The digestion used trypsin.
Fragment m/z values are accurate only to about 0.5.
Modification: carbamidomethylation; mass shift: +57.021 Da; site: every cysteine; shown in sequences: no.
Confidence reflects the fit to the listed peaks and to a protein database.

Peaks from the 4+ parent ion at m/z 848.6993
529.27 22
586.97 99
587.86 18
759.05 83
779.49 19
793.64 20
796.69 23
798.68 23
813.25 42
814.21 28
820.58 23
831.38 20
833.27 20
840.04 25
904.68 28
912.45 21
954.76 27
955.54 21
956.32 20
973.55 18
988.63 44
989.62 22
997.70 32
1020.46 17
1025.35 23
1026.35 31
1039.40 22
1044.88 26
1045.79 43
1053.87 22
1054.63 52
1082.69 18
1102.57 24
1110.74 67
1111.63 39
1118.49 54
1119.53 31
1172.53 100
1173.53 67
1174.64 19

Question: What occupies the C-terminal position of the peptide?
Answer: Lysine, K.

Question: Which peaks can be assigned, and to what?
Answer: 529.27 = y5 | 813.25 = y7 | 912.45 = y8 | 1172.53 = y10 | 586.97 = y10++ | 1025.35 = y18++ | 759.05 = y20+++ | 796.69 = y21+++ | 1118.49 = b9 | 904.68 = b15++ | 997.70 = b17++ | 1053.87 = b18++ | 1110.74 = b19++ | 1082.69 = b28+++ | 814.21 = y7 isotope | 1119.53 = b9 isotope | 1173.53 = y10 isotope

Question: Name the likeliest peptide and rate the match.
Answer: NYDELEKLIPQHDIVVSLLPYVFHPDVAK - very likely, 90%

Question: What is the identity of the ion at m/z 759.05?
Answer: The peak at m/z 759.05 comes from y20+++, that is, the last 20 residues (PQHDIVVSLLPYVFHPDVAK), charge 3+.

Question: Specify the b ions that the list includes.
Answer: b9, b15, b17, b18, b19 and b28.